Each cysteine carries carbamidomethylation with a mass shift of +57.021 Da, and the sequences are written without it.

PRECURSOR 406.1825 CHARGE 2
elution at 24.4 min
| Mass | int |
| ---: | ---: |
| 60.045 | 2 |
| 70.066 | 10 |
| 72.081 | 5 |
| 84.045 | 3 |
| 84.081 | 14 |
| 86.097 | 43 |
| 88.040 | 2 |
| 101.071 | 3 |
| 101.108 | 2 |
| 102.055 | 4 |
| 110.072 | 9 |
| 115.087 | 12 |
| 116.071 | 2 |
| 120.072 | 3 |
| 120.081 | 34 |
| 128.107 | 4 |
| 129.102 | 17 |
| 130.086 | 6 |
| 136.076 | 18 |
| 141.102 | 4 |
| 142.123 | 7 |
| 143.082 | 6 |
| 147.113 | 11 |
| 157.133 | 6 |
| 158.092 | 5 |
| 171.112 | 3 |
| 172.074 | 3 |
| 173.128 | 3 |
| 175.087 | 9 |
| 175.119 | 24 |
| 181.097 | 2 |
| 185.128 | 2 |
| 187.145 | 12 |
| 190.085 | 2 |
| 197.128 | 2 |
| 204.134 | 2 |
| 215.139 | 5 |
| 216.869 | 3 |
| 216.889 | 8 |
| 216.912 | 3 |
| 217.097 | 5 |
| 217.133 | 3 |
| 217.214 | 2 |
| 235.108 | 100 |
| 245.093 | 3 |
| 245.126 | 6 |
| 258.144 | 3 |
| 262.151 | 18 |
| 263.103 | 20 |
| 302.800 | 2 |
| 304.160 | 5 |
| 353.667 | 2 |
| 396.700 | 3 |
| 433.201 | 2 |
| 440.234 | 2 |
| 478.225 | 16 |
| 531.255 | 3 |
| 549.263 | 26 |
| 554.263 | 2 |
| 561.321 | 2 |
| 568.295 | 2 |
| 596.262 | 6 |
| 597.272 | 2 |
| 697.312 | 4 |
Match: DFASESR, probability 0.90
Modified residues: none
Molecular formula: C33H50N10O14
Monoisotopic mass: 810.3508 Da
Mass error: -0.4 ppm
Bond coverage: 4 of 6
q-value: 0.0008
Protein: Heat shock protein 75 kDa, mitochondrial (Trap1, Q9CQN1)
Taxon: Mus musculus
Peak assignments:
mz,ion
175.119,y1 +R
262.151,y2 +S
478.225,y4 +SE
549.263,y5 +A
263.103,b2 +DF
158.092,y1-NH3
245.126,y2-NH3
531.255,y5-H2O
245.093,b2-H2O
88.040,a1
235.108,a2
60.045,immonium S
84.045,immonium E-H2O
102.055,immonium E
120.081,immonium F

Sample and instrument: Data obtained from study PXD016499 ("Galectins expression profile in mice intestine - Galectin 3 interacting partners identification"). Taxon: Mus musculus. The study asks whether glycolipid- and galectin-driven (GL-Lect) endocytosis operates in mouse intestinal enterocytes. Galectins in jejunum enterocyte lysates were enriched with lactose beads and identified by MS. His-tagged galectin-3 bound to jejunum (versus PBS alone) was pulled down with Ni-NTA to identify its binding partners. The sample: strain: C57BL/6; material: jejunum enterocytes. Protease used: trypsin. Fragmentation type: HCD.